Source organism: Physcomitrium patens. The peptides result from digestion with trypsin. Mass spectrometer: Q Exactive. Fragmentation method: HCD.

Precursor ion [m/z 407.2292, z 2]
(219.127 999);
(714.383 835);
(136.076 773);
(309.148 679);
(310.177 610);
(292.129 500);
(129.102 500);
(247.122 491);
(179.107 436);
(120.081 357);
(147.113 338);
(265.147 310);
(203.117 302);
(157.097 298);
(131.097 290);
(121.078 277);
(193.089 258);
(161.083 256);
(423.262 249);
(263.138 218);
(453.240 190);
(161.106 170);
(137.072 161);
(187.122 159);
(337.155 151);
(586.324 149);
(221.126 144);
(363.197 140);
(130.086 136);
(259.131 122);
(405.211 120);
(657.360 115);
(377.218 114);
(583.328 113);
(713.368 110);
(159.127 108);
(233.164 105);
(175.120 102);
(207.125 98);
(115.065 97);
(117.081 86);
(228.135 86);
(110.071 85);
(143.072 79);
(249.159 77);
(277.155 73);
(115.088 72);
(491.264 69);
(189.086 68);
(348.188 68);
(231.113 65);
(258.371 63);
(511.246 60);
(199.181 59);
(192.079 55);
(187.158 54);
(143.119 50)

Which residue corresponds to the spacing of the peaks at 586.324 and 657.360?
Spacing 71.036 -> alanine (A), residue mass 71.037.

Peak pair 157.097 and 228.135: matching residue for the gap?
The interval measures 71.038 and matches alanine (A), residue mass 71.037.

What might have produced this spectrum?
VGAYIYK
Confidence: 0.99

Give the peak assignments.
- y1, 147.113
- y2, 310.177
- y3, 423.262
- y4, 586.324
- y5, 657.360
- y6, 714.383
- b2, 157.097
- b3, 228.135
- y1-17, 130.086
- a2, 129.102
- int(GAY), 292.129
- int(GAYI), 405.211
- imm(Y), 136.076

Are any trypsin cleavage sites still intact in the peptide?
It has none.